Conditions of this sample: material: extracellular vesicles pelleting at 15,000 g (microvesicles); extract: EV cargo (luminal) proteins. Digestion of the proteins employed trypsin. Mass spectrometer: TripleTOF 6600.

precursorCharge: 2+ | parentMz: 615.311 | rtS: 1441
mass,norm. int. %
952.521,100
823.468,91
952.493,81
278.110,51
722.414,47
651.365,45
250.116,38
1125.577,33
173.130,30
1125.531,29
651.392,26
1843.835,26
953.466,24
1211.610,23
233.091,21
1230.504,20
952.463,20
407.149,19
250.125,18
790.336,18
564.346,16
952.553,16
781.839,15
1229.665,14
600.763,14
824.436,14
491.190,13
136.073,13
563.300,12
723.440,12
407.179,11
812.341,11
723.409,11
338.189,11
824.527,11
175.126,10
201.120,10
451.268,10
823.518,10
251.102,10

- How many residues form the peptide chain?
  10 residues long.

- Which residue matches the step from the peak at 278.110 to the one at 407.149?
  The gap comes to 129.039. The residue that fits is glutamate (E), residue mass 129.043.

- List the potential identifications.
  NYETASLLYR
Reliability: high

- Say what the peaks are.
  y8 952.521, y7 823.468, b2 278.110, y6 722.414, a2 250.116, y5 651.392, b3 407.149, y4 564.346, Imm-Y 136.073, y2 338.189, y3 451.268

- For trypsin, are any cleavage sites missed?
  No, none.

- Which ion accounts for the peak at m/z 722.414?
  Peak at m/z 722.414, assigned y6: the last 6 residues (ASLLYR), charge 1+.

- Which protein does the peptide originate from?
  Gamma-soluble NSF attachment protein (T265_07569, A0A074ZGP8), residues 76 to 85.